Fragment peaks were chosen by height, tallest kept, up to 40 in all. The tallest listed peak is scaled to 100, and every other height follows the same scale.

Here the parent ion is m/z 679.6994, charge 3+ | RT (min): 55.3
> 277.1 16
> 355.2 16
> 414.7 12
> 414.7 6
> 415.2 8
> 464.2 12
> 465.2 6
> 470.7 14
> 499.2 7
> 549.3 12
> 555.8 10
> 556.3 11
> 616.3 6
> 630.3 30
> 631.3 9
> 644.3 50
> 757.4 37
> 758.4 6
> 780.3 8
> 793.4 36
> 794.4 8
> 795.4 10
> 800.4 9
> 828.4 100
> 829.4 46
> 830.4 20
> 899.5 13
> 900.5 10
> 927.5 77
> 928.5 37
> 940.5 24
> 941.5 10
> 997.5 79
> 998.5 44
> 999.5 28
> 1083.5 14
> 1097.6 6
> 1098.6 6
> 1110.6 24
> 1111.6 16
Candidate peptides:
1) N[Deamidated]GRLAMIAVLGFYFQHAK: 95%
Mods: deamidation on N1 | Elemental formula: C95H145N25O23S | Mass error: +4.8 ppm | Bonds covered: 9 of 17 | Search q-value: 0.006 | Protein: Chloroplast light-harvesting complex I protein (Lhca9, A8HPE0) | Order taken from the database: N1-M6, F14-Q15, H16-K18
Ions assigned: 355.2 = y3+, 414.7 = b8++, 464.2 = b9++, 470.7 = y7++, 499.2 = y8++, 549.3 = b11++, 556.3 = y9++, 616.3 = a6+, 630.3 = y5+, 631.3 = y5+ isotope, 644.3 = b6+, 757.4 = b7+, 758.4 = b7+ isotope, 793.4 = y6+, 794.4 = y6+ isotope, 800.4 = a8+, 828.4 = b8+, 829.4 = b8+ isotope, 927.5 = b9+, 928.5 = b9+ isotope, 940.5 = y7+, 941.5 = y7+ isotope, 997.5 = y8+, 998.5 = y8+ isotope, 1097.6 = b11+, 1110.6 = y9+, 1111.6 = y9+ isotope

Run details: Derived from Euglena gracilis. Enzymatic digestion was performed using trypsin. Fragment tolerance: 0.5 m/z.